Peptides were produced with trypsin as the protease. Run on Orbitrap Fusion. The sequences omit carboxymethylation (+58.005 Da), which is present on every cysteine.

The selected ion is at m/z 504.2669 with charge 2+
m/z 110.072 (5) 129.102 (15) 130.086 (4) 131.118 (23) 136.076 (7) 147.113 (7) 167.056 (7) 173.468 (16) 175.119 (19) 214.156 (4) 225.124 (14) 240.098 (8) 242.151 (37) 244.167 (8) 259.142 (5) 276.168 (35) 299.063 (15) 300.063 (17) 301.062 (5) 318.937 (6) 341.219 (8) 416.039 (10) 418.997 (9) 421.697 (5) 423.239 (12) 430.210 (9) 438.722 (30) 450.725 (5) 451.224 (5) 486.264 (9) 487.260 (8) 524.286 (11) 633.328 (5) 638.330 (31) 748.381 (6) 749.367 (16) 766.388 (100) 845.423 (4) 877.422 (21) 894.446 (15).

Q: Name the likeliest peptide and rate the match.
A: IQQNTFTR
Match confidence: 99%

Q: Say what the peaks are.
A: {"y1": 175.119, "y2": 276.168, "y3": 423.239, "y4": 524.286, "y5": 638.330, "y6": 766.388, "y7": 894.446, "b2": 242.151, "y2-NH3": 259.142, "y6-H2O": 748.381, "y6-NH3": 749.367, "y7-NH3": 877.422, "y7-H2O^2": 438.722, "b2-NH3": 225.124, "a2": 214.156}